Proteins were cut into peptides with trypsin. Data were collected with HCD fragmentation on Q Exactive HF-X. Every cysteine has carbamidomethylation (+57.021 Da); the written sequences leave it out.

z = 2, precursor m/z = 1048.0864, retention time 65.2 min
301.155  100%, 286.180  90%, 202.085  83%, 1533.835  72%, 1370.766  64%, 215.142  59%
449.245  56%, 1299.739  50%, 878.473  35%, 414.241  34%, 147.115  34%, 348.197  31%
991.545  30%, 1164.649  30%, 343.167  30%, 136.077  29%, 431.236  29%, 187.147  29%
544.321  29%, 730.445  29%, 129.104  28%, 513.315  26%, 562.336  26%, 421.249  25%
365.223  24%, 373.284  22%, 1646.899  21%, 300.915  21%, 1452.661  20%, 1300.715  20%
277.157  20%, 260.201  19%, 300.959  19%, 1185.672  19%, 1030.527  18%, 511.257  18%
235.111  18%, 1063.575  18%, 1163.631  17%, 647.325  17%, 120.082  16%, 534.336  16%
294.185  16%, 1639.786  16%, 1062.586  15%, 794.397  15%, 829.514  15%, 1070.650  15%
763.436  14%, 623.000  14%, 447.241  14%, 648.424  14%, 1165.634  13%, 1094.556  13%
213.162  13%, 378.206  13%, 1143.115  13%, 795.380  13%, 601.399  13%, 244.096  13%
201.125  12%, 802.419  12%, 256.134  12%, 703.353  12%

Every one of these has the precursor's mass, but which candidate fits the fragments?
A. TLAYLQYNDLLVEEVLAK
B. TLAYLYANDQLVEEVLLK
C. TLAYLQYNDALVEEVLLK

Answer: B

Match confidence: 99%
Annotated peaks: [(286.180, "b3"), (1533.835, "y13"), (1370.766, "y12"), (215.142, "b2"), (449.245, "b4"), (1299.739, "y11"), (147.115, "y1"), (348.197, "int LAY"), (136.077, "imm. Y"), (431.236, "b4-H2O"), (187.147, "a2"), (544.321, "b5-H2O"), (730.445, "y6"), (129.104, "y1-H2O"), (562.336, "b5"), (421.249, "a4"), (373.284, "y3"), (1646.899, "y14"), (277.157, "int YL"), (260.201, "y2"), (1185.672, "y10"), (235.111, "int AY"), (534.336, "a5"), (829.514, "y7"), (1070.650, "y9"), (213.162, "int LV"), (601.399, "y5"), (244.096, "int DQ")]
Apparently also in the isolation window: DVAGLSVEETAEVFAEWNK [z=2] - b4 343.167, y3 447.241, y5 647.325, y6 794.397